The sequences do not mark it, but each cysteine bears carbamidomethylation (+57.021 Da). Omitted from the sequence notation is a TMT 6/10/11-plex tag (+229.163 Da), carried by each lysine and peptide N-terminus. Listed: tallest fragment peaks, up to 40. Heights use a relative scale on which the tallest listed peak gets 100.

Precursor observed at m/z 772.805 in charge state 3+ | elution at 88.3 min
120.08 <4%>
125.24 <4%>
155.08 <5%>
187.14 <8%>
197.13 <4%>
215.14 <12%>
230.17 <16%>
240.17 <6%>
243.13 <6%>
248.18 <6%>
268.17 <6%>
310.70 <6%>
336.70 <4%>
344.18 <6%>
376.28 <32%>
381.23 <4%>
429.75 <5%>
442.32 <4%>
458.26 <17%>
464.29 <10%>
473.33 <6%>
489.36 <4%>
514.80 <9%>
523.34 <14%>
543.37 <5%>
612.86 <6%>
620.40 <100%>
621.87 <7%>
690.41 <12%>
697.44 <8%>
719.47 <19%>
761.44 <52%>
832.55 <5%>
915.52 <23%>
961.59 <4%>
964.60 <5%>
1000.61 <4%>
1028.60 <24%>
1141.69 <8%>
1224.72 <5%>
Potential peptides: {"VLTM[Oxidation]APGLITLEIVPFK": "99%"}
PTMs: oxidation on M4
Chemical formula: C104[13C]8H188N20[15N]2O27S
Explained intensity: 82%
Bond coverage: 13 of 16
Source protein: 3'-phosphoadenosine 5'-phosphosulfate synthase 1 (PAPSS1, A0A8C5C0W0)
Measured neutral mass: 2315.393 Da
Assignments:
imm(F)	120.08
PG internal	155.08
LT-CO internal	187.14
VP internal	197.13
LT internal	215.14
whole tag	230.17
LE internal	243.13
PGL internal	268.17
y3 2+	310.70
TLE internal	344.18
y1	376.28
b2	442.32
y2	523.34
b3	543.37
y3	620.40
b4	690.41
b5-CH4SO	697.44
y4	719.47
b5	761.44
y5	832.55
b7	915.52
y6	961.59
b8-CH4SO	964.60
a8	1000.61
b8	1028.60
b9	1141.69
b10-H2O	1224.72

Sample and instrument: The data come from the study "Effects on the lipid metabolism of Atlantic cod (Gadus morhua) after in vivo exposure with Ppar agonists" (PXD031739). Derived from Gadus morhua. Recorded for this sample: material: liver. The digesting enzyme was trypsin. Peptides were fragmented with HCD and the spectra were recorded on Q Exactive.